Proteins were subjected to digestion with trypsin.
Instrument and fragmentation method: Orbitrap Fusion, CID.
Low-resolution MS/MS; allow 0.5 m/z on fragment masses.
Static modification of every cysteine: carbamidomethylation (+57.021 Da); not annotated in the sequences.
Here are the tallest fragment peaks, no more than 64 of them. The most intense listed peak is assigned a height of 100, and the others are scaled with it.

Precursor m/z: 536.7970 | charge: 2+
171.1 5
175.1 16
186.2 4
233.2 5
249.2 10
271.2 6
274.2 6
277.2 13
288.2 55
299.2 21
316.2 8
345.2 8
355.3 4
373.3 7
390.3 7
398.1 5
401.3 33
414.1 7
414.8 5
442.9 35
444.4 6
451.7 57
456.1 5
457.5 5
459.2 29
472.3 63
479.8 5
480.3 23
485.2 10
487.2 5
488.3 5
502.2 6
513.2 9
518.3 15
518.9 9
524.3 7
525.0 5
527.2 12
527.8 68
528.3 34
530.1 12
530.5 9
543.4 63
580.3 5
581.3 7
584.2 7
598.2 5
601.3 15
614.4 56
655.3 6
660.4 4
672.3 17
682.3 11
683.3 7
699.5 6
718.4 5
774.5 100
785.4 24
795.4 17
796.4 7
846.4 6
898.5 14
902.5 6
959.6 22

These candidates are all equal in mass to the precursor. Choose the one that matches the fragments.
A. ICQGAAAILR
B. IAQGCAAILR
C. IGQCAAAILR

Candidate C. b and y ion matches: 15 for A, 13 for B and 19 for C.

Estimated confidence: very high
Fragment ions: y7 at 774.5; parent-H2O(2+) at 527.8; y4 at 472.3; y5 at 543.4; y8(2+) at 451.7; y6 at 614.4; y2 at 288.2; y3 at 401.3; b4 at 459.2; b8 at 785.4; y9(2+) at 480.3; y9 at 959.6; b3 at 299.2; b7 at 672.3; y1 at 175.1; b6 at 601.3; b9 at 898.5; b5-NH3 at 513.2; b6-NH3 at 584.2; b7-NH3 at 655.3; a5 at 502.2; y8 at 902.5; b2 at 171.1